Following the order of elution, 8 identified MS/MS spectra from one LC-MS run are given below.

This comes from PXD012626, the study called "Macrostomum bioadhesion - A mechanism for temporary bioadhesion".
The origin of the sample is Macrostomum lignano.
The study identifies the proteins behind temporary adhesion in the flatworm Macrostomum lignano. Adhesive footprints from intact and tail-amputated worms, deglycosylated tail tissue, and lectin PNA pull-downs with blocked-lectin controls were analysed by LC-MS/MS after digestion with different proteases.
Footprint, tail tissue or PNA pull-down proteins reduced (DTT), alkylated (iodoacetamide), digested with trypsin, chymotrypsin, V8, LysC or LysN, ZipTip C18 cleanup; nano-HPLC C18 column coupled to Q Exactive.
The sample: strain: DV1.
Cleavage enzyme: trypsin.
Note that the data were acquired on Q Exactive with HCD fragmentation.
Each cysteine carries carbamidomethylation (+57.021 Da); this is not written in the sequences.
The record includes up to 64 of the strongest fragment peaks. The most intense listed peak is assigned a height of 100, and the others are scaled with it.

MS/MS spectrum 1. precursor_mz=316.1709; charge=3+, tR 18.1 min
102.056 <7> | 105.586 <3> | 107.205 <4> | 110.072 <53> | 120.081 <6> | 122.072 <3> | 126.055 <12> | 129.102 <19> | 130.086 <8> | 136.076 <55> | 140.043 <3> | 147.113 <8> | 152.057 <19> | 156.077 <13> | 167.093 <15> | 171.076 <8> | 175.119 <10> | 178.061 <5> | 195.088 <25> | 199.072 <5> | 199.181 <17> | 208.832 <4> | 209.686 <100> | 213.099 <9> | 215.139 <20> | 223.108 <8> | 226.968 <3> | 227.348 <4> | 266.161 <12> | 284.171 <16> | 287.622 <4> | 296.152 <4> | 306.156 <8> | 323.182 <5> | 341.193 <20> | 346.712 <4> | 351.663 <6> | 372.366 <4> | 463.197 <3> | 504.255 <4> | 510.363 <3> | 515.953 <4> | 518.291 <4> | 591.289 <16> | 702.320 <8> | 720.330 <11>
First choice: IIESYGHK (99%)
Interpreted peaks: 136.076 is immonium Y; 110.072 is immonium H; 341.193 is y3+; 129.102 is y1-H2O+; 199.181 is a2+; 591.289 is y5+; 284.171 is y2+; 266.161 is y2-H2O+; 720.330 is y6+; 130.086 is y1-NH3+; 702.320 is y6-H2O+; 147.113 is y1+; 102.056 is immonium E; 351.663 is y6-H2O++; 323.182 is y3-H2O+; 504.255 is y4+

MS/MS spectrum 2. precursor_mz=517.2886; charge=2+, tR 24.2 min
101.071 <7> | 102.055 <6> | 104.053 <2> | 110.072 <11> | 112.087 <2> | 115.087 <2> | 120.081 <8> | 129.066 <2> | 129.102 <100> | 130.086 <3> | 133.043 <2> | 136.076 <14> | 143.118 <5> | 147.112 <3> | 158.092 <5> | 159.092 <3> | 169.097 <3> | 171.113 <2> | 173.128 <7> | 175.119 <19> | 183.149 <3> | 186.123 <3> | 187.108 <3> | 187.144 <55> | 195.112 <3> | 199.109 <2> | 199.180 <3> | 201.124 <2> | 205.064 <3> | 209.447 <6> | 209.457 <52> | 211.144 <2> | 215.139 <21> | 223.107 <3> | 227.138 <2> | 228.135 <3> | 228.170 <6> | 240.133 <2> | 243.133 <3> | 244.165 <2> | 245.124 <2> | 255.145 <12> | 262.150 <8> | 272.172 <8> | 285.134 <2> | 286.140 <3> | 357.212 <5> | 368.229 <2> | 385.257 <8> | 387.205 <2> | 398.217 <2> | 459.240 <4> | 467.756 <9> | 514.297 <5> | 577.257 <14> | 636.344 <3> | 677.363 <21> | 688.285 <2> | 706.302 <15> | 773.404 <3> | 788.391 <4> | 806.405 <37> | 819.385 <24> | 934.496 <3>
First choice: VKEYELPR (99%)
Interpreted peaks: 806.405 is y6+; 677.363 is y5+; 175.119 is y1+; 136.076 is immonium Y; 255.145 is y2-NH3+; 467.756 is y7++; 272.172 is y2+; 385.257 is y3+; 102.055 is immonium E; 228.170 is b2+; 514.297 is y4+; 158.092 is y1-NH3+; 357.212 is b3+; 788.391 is y6-H2O+; 459.240 is y7-NH3++; 934.496 is y7+; 211.144 is b2-NH3+; 368.229 is y3-NH3+; 112.087 is immonium R-NH3

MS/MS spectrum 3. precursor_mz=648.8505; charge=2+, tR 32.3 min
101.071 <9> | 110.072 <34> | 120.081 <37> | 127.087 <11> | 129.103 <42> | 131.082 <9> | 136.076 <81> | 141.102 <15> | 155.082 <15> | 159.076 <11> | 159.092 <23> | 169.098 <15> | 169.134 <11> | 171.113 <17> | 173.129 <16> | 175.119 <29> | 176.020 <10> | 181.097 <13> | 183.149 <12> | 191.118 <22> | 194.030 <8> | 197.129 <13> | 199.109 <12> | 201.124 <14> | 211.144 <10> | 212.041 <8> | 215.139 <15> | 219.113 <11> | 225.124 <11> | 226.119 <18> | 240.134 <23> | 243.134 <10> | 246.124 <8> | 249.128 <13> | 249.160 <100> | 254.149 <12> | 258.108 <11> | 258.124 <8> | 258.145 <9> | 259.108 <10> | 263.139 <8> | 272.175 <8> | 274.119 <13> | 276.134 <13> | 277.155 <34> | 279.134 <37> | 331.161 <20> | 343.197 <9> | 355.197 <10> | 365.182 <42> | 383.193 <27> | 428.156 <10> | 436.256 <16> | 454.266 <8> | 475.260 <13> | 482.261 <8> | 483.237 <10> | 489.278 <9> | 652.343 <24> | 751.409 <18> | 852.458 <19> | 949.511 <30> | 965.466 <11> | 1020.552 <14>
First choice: YIAPTVYTNVR (99%)
Interpreted peaks: 249.160 is a2+; 136.076 is immonium Y; 277.155 is b2+; 949.511 is y8+; 175.119 is y1+; 652.343 is y5+; 852.458 is y7+; 751.409 is y6+; 1020.552 is y9+; 475.260 is y8++; 489.278 is y4+

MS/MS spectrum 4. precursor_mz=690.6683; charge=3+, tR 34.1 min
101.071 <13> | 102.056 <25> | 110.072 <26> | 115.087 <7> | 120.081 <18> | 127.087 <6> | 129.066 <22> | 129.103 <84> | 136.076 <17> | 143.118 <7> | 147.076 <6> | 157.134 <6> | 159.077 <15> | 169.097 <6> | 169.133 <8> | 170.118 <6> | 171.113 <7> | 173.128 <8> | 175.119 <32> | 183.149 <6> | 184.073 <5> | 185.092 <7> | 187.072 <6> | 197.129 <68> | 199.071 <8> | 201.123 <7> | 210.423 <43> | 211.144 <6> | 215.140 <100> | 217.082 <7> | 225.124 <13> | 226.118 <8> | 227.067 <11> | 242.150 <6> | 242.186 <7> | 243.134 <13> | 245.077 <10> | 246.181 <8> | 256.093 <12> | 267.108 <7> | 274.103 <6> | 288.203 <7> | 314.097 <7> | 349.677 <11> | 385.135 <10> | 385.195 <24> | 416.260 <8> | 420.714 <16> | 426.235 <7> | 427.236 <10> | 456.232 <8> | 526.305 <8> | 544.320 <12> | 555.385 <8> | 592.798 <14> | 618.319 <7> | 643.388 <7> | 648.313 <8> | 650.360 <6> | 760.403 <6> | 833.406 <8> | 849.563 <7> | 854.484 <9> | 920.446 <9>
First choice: EIEDSALQHEQM(ox)VQQLR (90%)
Interpreted peaks: 215.140 is a2+; 175.119 is y1+; 110.072 is immonium H; 102.056 is a1+; 592.798 is y9++; 243.134 is b2+; 225.124 is b2-H2O+; 101.071 is immonium Q; 544.320 is y4+; 256.093 is internal DSA-H2O; 854.484 is y7-CH4SO+; 416.260 is y3+; 648.313 is y10-NH3++; 643.388 is y5+; 288.203 is y2+; 274.103 is internal DSA

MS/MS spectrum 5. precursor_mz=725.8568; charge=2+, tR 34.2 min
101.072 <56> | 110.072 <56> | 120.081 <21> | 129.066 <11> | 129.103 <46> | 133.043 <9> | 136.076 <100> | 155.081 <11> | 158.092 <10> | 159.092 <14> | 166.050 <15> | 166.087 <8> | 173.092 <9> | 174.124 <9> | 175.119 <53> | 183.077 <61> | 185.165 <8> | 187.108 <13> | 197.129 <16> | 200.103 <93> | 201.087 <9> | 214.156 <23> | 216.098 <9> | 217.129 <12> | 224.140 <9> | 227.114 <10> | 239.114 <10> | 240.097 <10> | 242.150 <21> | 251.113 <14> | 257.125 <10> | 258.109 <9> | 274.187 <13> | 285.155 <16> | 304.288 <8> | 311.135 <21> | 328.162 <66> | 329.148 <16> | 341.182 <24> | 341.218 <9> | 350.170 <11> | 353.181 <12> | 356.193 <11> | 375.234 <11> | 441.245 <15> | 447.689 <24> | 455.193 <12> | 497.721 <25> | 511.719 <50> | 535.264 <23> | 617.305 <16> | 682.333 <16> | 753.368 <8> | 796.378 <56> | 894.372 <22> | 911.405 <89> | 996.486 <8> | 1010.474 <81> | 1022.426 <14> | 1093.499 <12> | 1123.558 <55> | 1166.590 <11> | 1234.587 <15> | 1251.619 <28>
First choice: AQQLVDNFCTVR (99%)
Interpreted peaks: 200.103 is b2+; 911.405 is y7+; 1010.474 is y8+; 328.162 is b3+; 183.077 is b2-NH3+; 101.072 is immonium Q; 796.378 is y6+; 1123.558 is y9+; 175.119 is y1+; 1251.619 is y10+; 447.689 is y7-NH3++; 214.156 is internal QL-CO; 535.264 is y4+; 894.372 is y7-NH3+; 242.150 is internal QL; 120.081 is immonium F; 311.135 is b3-NH3+; 329.148 is internal VDN; 682.333 is y5+; 617.305 is y10-H2O++; 1234.587 is y10-NH3+; 441.245 is b4+; 274.187 is y2+; 375.234 is y3+; 257.125 is internal QQ; 158.092 is y1-NH3+; 341.218 is internal QLV; 133.043 is immonium C(cam)

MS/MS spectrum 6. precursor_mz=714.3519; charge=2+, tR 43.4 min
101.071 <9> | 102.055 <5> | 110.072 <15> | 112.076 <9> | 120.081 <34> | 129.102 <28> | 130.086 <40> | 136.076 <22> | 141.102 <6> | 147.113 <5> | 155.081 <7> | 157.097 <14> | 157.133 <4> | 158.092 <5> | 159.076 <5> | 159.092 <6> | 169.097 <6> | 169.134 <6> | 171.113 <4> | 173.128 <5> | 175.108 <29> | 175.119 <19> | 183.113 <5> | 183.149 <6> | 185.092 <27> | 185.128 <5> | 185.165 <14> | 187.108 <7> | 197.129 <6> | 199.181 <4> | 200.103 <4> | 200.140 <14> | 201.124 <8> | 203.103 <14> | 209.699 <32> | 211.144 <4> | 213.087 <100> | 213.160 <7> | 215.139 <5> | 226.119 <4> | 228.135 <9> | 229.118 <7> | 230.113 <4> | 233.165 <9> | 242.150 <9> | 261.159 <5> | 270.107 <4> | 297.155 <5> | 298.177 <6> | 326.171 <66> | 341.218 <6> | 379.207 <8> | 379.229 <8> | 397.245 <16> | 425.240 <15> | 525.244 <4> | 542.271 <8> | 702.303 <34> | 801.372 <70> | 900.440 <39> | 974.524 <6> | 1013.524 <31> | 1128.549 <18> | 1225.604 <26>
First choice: TTPDLVVCYGFR (99%)
Interpreted peaks: 213.087 is internal PD; 801.372 is y6+; 326.171 is internal PDL; 900.440 is y7+; 702.303 is y5+; 120.081 is immonium F; 1013.524 is y8+; 175.108 is a2+; 185.092 is b2-H2O+; 1225.604 is y10+; 136.076 is immonium Y; 175.119 is y1+; 1128.549 is y9+; 425.240 is internal PDLV; 185.165 is internal LV-CO; 203.103 is b2+; 542.271 is y4+; 379.207 is y3+; 201.124 is internal DL-CO; 213.160 is internal LV; 229.118 is internal DL; 158.092 is y1-NH3+; 525.244 is y4-NH3+

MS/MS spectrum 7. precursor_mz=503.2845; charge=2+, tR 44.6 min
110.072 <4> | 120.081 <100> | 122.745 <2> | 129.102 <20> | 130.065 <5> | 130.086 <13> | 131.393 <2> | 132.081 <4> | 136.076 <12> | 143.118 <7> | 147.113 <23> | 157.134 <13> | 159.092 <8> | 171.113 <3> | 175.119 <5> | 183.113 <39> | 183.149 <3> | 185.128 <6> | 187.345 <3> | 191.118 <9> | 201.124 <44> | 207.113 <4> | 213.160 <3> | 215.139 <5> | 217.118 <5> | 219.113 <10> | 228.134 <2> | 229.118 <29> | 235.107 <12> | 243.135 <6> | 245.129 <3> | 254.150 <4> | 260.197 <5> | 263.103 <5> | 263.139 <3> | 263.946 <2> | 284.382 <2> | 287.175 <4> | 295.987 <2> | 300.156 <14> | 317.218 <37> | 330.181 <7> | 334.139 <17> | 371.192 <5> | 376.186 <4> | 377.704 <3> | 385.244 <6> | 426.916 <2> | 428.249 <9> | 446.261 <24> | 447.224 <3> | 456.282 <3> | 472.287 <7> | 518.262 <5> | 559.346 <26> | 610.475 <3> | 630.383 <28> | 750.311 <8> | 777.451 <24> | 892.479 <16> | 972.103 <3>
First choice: LDFALEGLK (99%)
Interpreted peaks: 120.081 is immonium F; 201.124 is a2+; 317.218 is y3+; 229.118 is b2+; 630.383 is y6+; 559.346 is y5+; 777.451 is y7+; 446.261 is y4+; 147.113 is y1+; 129.102 is y1-H2O+; 334.139 is internal DFA; 892.479 is y8+; 300.156 is internal LEG; 130.086 is y1-NH3+; 157.134 is internal AL-CO; 235.107 is internal DF-CO; 219.113 is internal FA; 191.118 is internal FA-CO; 428.249 is y4-H2O+; 143.118 is internal GL-CO; 185.128 is internal AL; 243.135 is internal LE; 260.197 is y2+; 263.103 is internal DF; 215.139 is internal LE-CO; 371.192 is internal ALEG; 376.186 is b3+; 447.224 is b4+; 171.113 is internal GL

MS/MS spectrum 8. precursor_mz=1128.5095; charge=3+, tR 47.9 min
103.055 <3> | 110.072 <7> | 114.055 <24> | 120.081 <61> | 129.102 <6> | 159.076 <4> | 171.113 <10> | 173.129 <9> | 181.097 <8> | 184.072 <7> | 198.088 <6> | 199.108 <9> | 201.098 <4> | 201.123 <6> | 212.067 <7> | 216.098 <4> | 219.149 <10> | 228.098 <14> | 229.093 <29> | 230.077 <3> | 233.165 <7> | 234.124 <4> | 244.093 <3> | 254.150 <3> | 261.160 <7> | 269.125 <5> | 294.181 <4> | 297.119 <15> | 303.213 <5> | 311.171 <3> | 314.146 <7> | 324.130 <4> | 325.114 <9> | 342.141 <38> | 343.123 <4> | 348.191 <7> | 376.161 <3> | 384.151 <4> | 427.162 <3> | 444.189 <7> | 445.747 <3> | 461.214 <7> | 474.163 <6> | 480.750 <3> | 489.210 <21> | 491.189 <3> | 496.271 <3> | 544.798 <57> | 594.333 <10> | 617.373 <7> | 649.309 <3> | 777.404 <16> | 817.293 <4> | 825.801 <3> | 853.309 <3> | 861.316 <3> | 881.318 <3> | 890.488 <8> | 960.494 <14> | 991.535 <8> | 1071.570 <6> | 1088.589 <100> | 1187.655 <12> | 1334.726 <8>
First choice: (ac)-ANNFDDDNEYHSADAGASLFVPTICSNLRK (99%)
Interpreted peaks: 1088.589 is y9+; 120.081 is immonium F; 544.798 is y9++; 342.141 is b3+; 229.093 is internal NN; 114.055 is b1+; 489.210 is b4+; 777.404 is y6+; 228.098 is b2+; 1187.655 is y10+; 594.333 is y10++; 171.113 is internal PT-CO; 173.129 is internal SL-CO; 199.108 is internal PT; 325.114 is b3-NH3+; 890.488 is y7+; 1334.726 is y11+; 991.535 is y8+; 181.097 is internal PT-H2O; 233.165 is internal LF-CO; 348.191 is internal SLF; 110.072 is immonium H; 461.214 is a4+; 261.160 is internal LF; 617.373 is y5+; 314.146 is a3+; 129.102 is y1-H2O+; 198.088 is internal GAS-H2O; 201.123 is internal SL; 1071.570 is y9-NH3+; 303.213 is y2+; 324.130 is b3-H2O+; 216.098 is internal GAS; 817.293 is b14-NH3++; 201.098 is internal NN-CO; 159.076 is internal SA; 244.093 is internal NE; 881.318 is b16-NH3++; 230.077 is internal DN; 496.271 is y8++; 445.747 is y7++; 491.189 is internal NNFD; 376.161 is internal NNF; 825.801 is b14++; 861.316 is b15++